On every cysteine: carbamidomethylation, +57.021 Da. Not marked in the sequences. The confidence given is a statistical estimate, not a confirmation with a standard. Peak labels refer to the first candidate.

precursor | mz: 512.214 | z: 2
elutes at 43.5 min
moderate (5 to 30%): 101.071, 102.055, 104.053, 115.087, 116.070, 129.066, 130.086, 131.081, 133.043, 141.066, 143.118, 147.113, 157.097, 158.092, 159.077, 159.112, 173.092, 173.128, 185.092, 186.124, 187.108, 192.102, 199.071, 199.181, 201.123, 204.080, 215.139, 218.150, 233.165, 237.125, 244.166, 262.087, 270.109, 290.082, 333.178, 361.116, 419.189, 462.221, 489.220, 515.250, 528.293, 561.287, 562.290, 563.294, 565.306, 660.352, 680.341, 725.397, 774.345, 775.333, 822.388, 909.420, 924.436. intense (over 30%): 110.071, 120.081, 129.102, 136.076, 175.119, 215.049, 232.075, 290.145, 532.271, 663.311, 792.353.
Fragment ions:
y(6) 792.353
y(5) 663.311
y(1) 175.119
b(2) 232.075
y(4) 532.271
y(2) 290.145
y(3) 419.189
a(2) 204.080
immonium E 102.055
y(6)-H2O 774.345
b(3) 361.116
immonium C(cam) 133.043
y(1)-NH3 158.092
y(6)-NH3 775.333
immonium M 104.053
y(4)-NH3 515.250
First choice: ACEMIEDR
ID confidence: high
Modifications: only the fixed ones
Molecular formula: C39H66N12O16S2
Calculated mass: 1022.4161 Da
Bonds covered: 6 of 7
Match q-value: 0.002
Source protein: Choline/carnitine acyltransferase domain-containing protein (DPMN_118172, A0A9D4JQV2)
Position in protein: 536-543
Measured neutral mass: 1022.413 Da

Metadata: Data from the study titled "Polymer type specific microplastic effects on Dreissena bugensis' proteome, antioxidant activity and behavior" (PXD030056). The sample under study is from Dreissena rostriformis bugensis. Sample details: material: digestive gland. The proteins had been digested by trypsin. Recorded on Q Exactive HF-X.